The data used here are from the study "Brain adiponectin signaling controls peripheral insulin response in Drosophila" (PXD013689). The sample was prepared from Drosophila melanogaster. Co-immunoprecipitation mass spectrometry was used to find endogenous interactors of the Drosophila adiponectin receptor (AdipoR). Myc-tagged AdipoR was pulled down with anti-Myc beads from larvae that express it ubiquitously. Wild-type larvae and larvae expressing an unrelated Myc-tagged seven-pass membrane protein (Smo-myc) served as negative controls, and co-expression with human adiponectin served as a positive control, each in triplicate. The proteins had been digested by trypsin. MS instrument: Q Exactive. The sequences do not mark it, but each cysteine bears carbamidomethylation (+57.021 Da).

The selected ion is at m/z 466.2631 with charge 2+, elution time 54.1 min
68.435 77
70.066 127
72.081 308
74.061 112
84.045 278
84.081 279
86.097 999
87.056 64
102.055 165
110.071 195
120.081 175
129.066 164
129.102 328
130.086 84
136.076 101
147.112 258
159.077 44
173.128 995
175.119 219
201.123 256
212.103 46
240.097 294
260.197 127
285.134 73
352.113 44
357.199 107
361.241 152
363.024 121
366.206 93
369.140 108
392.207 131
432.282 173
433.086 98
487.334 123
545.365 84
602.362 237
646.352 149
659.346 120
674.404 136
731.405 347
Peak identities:
147.11,y1
260.20,y2
361.24,y3
432.28,y4
545.37,y5
674.40,y6
129.10,y1-18
130.09,y1-17
240.10,b2-18
369.14,b3-18
102.06,a1
74.06,immonium T
84.05,immonium E-18
84.08,immonium K-17
86.10,immonium L/I
Top hit: EQELATLK
Est. probability: 85%
Other candidates: SIEDAIKR, probability 10%
More than one peptide fits the precursor and some of the fragments.
Modified residues: none
Elemental formula: C40H70N10O15
Calculated mass: 930.5022 Da
Intensity explained: 45%
Precursor neutral mass: 930.512 Da
Order not fixed by the main ion series: E1-Q2